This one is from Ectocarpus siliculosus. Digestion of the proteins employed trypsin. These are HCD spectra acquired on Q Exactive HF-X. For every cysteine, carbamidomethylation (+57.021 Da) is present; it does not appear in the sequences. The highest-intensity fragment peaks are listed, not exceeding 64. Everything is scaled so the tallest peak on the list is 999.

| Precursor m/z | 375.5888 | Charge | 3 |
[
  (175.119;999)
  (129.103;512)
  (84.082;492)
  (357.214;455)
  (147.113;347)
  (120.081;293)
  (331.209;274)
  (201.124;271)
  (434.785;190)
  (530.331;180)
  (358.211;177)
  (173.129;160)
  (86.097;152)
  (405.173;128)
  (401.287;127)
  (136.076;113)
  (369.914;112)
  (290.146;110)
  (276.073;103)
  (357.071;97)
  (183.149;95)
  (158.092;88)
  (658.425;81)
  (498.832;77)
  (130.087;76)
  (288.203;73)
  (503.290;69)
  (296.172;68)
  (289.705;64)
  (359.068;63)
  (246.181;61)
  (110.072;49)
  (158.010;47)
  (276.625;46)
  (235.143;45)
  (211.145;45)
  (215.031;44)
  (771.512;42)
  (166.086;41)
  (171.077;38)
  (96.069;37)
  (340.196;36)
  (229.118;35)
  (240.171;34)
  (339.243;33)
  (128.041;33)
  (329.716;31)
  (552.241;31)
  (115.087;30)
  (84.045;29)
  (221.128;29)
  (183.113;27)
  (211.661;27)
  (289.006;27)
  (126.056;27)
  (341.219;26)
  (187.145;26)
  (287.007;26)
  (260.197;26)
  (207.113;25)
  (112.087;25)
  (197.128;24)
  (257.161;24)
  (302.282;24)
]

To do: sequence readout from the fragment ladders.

With m/z 375.5888 and charge 3+, the precursor has a neutral mass of 1123.745 Da.

Starting from water plus a proton (19.018), the y series reads from the C-terminus:
y1 175.119: +156.101 = R
y2 288.203: +113.084 = L/I
y3 401.287: +113.084 = L/I
y4 530.331: +129.044 = E
y5 658.425: +128.094 = K
y6 771.512: +113.087 = L/I
Step from the last y ion to MH+: 353.24 = unidentified residues

Result: [353.24 Da]LKELLR, incomplete where a mass is shown. Any L could be I.

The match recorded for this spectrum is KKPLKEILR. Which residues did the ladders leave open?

353.24 = KKP (calculated 353.243)
Calculated mass 1123.744 Da; observed 1123.745 Da.

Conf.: confident, 99%
Peak identities:
  175.119 y1
  129.103 b2^2
  84.082 Imm-K-NH3
  434.785 y7^2
  530.331 y4
  86.097 Imm-L/I
  401.287 y3
  369.914 precursor-NH3^3
  158.092 y1-NH3
  658.425 y5
  498.832 y8^2
  288.203 y2
  289.705 b5-NH3^2
  771.512 y6
  240.171 b2-NH3
  329.716 y5^2
  84.045 Imm-E-H2O
  112.087 Imm-R-NH3